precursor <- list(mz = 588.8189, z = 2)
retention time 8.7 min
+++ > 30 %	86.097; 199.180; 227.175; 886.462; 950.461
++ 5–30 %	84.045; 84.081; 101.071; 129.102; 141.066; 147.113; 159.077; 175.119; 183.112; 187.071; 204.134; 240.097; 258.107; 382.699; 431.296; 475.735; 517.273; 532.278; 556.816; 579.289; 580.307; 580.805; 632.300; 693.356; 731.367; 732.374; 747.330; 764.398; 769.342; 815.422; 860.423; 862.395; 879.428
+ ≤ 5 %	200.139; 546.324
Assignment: IIADAM(ox)DKVGK
Assignment confidence: near certain, 99%
Modified residues: oxidation on M6
Monoisotopic mass: 1175.6220 Da
Error: +1.1 ppm
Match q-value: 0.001
Order not shown by the fragments: K8-V9
Fragment assignments: K-NH3 immonium = 84.081, L/I immonium = 86.097, y1-H2O = 129.102, y1 = 147.113, internal-AD-CO = 159.077, internal-AD = 187.071, a2 = 199.180, y2 = 204.134, b2 = 227.175, internal-ADA = 258.107, y7²⁺ = 382.699, y4 = 431.296, y9²⁺ = 475.735, y10²⁺ = 532.278, y5 = 546.324, prec-CH4SO²⁺ = 556.816, prec-NH3²⁺ = 580.307, prec-NH3²⁺ isotope = 580.805, y6 = 693.356, y7 = 764.398, y8-CH4SO = 815.422, y8-NH3 = 862.395, y8 = 879.428, y9-CH4SO = 886.462, y9 = 950.461

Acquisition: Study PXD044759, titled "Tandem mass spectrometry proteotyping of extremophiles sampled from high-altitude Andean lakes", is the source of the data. Recorded for this sample: organism: unclassified Chromatiaceae bacterium; strain: isolate SS13; material: cells. Proteolysis: trypsin. The instrument in this experiment was Q Exactive HF.